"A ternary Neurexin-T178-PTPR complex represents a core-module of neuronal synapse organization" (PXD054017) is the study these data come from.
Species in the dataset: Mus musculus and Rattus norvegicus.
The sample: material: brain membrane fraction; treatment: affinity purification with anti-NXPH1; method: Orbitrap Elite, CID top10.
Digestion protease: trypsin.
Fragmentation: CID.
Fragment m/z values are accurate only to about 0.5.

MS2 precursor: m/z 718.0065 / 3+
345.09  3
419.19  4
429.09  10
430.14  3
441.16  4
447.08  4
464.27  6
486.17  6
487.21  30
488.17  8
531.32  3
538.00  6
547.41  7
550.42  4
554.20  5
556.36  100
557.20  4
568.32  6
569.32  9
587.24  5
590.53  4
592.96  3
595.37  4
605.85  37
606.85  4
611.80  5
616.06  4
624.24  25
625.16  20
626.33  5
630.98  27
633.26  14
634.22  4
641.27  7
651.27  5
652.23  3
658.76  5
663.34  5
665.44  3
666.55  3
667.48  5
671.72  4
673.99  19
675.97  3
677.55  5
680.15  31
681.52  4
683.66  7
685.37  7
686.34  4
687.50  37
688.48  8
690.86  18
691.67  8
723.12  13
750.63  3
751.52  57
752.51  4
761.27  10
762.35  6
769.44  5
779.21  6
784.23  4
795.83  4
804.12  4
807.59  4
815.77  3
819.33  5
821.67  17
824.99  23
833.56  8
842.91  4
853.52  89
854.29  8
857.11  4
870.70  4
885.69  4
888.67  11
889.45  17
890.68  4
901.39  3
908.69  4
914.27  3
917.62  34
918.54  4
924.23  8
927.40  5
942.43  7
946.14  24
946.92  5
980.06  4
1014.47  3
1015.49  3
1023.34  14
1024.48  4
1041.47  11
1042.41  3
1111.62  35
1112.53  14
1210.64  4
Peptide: GGFGGAGM(ox)GAYVPSGFVHPQSR
Posterior probability: 0.99
Not ruled out: none
Calculated mass: 2150.9956 Da
Precursor mass error: +1.0 ppm
Intensity explained: 64%
Backbone bonds with an ion: 14 of 21
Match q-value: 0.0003
Organism: Mus musculus
Peak labels: b6-H2O at 429.09; b6-H2O iso1 at 430.14; b6 at 447.08; y4 at 487.21; y4 iso1 at 488.17; y10²⁺ at 556.36; y11²⁺ at 605.85; y5 at 624.24; y19³⁺ at 630.98; b8 at 651.27; y20³⁺ at 680.15; y12²⁺ at 687.50; y13²⁺ or y6 at 723.12; y14²⁺ at 751.52; b10-H2O at 761.27; b10-H2O iso1 at 762.35; b10 at 779.21; y15²⁺ at 824.99; y16²⁺ at 853.52; y17²⁺ at 888.67; y18²⁺ at 917.62; b11-H2O at 924.23; y8 at 927.40; b11 at 942.43; y19²⁺ or b20²⁺ at 946.14; y9 at 1014.47; b12-H2O at 1023.34; b12-H2O iso1 at 1024.48; b12 at 1041.47; b12 iso1 at 1042.41; y10 at 1111.62; y10 iso1 at 1112.53; y11 at 1210.64